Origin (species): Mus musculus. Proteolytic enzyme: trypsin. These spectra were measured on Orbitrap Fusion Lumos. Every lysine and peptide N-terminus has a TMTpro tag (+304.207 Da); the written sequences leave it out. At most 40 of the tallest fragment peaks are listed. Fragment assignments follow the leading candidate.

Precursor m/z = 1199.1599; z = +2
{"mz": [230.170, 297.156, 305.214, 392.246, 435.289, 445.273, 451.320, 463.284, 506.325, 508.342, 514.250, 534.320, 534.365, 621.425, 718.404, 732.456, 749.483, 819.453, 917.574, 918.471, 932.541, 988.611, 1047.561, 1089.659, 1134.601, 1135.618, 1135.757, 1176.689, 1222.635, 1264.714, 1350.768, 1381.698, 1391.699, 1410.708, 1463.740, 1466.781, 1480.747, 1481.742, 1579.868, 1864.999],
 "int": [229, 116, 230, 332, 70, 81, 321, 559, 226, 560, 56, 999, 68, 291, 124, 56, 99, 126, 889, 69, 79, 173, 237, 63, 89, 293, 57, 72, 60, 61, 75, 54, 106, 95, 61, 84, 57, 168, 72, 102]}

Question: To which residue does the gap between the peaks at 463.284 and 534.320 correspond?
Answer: The gap amounts to 71.036; the matching residue is alanine (A) at residue mass 71.037.

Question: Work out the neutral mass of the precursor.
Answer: The neutral mass is 2396.305 Da, from (m/z − 1.00728) × 2.

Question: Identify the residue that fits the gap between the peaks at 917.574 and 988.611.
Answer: The spacing of 71.037 matches alanine (A), whose residue mass is 71.037.

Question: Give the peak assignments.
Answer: 451.320 = y(1); 508.342 = y(2); 621.425 = y(3); 749.483 = y(4); 917.574 = y(6); 988.611 = y(7); 1089.659 = y(8); 1176.689 = y(9); 392.246 = b(1); 463.284 = b(2); 534.320 = b(3); 718.404 = b(5); 819.453 = b(6); 932.541 = b(7); 1047.561 = b(8); 1134.601 = b(9); 1480.747 = b(13); 732.456 = y(4)-NH3; 445.273 = b(2)-H2O; 1391.699 = b(12)-H2O; 435.289 = a(2); 506.325 = a(3); 297.156 = internal PAQ; 514.250 = internal PSTLD; 305.214 = intact tag

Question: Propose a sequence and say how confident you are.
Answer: SAAPSTLDSSSTAPAQLGK
Certainty: 99%

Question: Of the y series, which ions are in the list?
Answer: y1, y2, y3, y4, y6, y7, y8 and y9.

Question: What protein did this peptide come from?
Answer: Signal recognition particle receptor subunit beta (Srprb, P47758), residues 207 to 225.

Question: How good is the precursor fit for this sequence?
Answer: That is an error of +0.3 ppm, since the calculated m/z is 1199.1595.